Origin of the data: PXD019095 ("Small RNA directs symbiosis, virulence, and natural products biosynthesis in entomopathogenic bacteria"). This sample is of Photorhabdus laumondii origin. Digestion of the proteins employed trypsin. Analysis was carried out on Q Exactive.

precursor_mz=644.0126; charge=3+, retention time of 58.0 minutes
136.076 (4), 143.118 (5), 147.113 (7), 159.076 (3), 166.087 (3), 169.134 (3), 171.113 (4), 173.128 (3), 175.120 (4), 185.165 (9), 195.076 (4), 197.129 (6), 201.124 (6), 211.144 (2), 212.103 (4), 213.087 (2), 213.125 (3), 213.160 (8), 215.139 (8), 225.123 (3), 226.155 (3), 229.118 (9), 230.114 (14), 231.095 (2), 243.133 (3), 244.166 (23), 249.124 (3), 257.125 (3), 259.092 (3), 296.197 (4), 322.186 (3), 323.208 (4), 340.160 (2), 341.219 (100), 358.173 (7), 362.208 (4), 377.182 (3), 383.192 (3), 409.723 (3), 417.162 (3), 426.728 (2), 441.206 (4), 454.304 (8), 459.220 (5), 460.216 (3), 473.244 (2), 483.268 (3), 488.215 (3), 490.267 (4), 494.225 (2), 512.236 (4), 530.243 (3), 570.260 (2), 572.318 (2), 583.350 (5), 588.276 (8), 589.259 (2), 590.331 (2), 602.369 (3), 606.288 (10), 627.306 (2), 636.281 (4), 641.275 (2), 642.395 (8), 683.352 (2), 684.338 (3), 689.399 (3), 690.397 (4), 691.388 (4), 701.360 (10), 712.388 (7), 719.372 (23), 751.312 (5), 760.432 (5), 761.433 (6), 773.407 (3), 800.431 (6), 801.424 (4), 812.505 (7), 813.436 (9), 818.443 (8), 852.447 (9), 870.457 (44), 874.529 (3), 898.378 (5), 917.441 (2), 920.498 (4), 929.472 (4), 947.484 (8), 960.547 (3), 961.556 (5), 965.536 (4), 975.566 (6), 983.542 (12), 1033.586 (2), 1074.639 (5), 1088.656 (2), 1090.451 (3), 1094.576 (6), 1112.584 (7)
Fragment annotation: 341.219 = y3+ | 870.457 = y8+ | 244.166 = y2+ | 719.372 = b6+ | 230.114 = b2+ | 983.542 = y9+ | 701.360 = b6-H2O+ | 606.288 = b5+ | 813.436 = y7+ | 852.447 = y8-H2O+ | 185.165 = int(LV-CO) | 229.118 = int(VE) | 588.276 = b5-H2O+ | 947.484 = b8+ | 454.304 = y4+ | 213.160 = int(LV) | 215.139 = int(EI-CO) | 818.443 = b7+ | 712.388 = y6+ | 147.113 = y1+ | 358.173 = b3+ | 1112.584 = y10+ | 800.431 = b7-H2O+ | 1094.576 = y10-H2O+ | 459.220 = b4+ | 583.350 = y5+ | 323.208 = y3-H2O+ | 929.472 = b8-H2O+ | 801.424 = b7-H2O+ M+1 | 965.536 = y9-H2O+ | 441.206 = b4-H2O+ | 490.267 = int(QTFL) | 362.208 = int(TFL) | 171.113 = y3++ | 691.388 = a6+ | 212.103 = b2-H2O+ | 249.124 = int(TF) | 243.133 = int(EI) | 417.162 = int(GTEE) | 377.182 = int(QTF) | 259.092 = int(EE) | 226.155 = y2-H2O+ | 225.123 = int(EI-H2O) | 483.268 = y9-H2O++ | 159.076 = int(GT) | 460.216 = b4+ M+1 | 257.125 = int(QQ) | 211.144 = int(LP) | 213.087 = b2-NH3+ | 426.728 = y8-H2O++ | 589.259 = b5-NH3+ | 340.160 = b3-H2O+ | 231.095 = int(TE)
Suggested sequence: TQQTFLVEIGTEELPPK
Confidence: 99%
Modifications: none | Chemical formula: C87H140N20O29 | Mass error: +3.3 ppm | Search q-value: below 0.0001 | Source protein: Glycine--tRNA ligase beta subunit (glyS, Q7MB99) | Residues: 2-18 | Measured neutral mass: 1929.016 Da
Probable second peptide in the scan: VTLYGLPIVASR (2+), giving 175.120 = y1+ | 201.124 = b2+ | 642.395 = y6+ | 812.505 = y8+ | 975.566 = y9+ | 1088.656 = y10+